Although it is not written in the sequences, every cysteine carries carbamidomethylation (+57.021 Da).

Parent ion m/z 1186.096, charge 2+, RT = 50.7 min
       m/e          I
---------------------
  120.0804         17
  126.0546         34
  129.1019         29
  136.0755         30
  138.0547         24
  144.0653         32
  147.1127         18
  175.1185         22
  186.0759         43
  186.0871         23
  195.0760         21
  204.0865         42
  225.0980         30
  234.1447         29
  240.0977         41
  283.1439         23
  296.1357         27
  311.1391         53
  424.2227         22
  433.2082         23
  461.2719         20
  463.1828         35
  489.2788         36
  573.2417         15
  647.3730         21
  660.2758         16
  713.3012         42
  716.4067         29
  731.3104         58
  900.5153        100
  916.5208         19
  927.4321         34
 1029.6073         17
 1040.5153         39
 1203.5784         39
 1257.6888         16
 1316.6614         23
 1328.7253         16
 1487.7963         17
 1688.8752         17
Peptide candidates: {"YFLIM(ox)SNGTANNLSLNISLNR": "90%"}
PTMs: oxidation on M5; Chemical formula: C103H167N29O33S; Monoisotopic mass: 2370.2002 Da; Bond coverage: 9 of 20; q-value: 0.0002; Residues whose order the peaks leave open: Y1-F2, I4-T9, S14-L15, N16-I17, S18-N20
Explained peaks: 311.1391 = b2, 489.2788 = y4, 136.0755 = imm. Y, 716.4067 = y6, 283.1439 = a2, 175.1185 = y1, 424.2227 = b3, 916.5208 = y8, 1029.6073 = y9, 120.0804 = imm. F, 1257.6888 = y11, 1328.7253 = y12

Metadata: This one is from Prevotella intermedia ATCC 25611 = DSM 20706. Sample details: strain: ATCC 25611; medium: brain-heart infusion and tryptic soy broth with hemin, vitamin K and cysteine; time: 24 h growth. Proteins were proteolysed with trypsin. Which instrument? Orbitrap Fusion Lumos.